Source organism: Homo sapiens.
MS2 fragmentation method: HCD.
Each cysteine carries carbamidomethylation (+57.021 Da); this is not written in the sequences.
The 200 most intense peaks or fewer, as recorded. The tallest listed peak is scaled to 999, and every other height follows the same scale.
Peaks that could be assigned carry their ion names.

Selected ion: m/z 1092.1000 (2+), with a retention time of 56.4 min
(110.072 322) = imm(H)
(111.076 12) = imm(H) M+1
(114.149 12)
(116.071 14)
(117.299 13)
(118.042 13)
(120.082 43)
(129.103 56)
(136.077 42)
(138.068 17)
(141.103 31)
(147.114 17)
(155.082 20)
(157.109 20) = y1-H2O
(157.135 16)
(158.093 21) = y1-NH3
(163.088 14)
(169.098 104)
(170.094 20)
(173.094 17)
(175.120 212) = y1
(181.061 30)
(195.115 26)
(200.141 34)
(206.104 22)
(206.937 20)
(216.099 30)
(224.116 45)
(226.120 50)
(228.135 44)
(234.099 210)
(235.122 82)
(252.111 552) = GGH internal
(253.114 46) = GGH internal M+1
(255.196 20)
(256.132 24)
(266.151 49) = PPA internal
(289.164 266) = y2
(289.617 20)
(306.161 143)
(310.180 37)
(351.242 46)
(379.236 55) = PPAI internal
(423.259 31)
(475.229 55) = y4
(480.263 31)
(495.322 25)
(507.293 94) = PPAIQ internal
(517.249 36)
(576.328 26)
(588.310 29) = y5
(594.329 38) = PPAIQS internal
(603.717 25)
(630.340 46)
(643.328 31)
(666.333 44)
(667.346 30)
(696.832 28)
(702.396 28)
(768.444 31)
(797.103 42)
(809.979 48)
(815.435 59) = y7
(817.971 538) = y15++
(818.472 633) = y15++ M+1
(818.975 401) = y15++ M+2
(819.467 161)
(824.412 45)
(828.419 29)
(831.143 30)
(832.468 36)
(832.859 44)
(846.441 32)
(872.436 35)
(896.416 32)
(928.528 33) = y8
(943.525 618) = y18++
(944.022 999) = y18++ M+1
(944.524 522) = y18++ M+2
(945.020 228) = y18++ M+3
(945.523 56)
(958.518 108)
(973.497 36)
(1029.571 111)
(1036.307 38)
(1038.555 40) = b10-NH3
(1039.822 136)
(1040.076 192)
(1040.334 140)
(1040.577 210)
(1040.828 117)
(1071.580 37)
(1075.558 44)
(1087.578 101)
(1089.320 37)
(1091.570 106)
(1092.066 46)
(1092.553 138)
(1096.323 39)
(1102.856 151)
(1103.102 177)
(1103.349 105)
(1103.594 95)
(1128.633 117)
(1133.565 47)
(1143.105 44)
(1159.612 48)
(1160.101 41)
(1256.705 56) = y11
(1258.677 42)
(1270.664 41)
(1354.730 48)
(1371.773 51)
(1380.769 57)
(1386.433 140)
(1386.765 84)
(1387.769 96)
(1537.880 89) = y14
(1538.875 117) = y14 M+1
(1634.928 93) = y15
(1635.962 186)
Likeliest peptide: [+42.0106]-VRGGHPPAIQSLINLLADNR
Confidence: 90%
Modifications: acetylation on the N-terminus
Bonds covered: 10 of 19
From protein: Nuclear receptor coactivator 5 (NCOA5, Q9HCD5)
Organism: Homo sapiens
Measured neutral mass: 2182.185 Da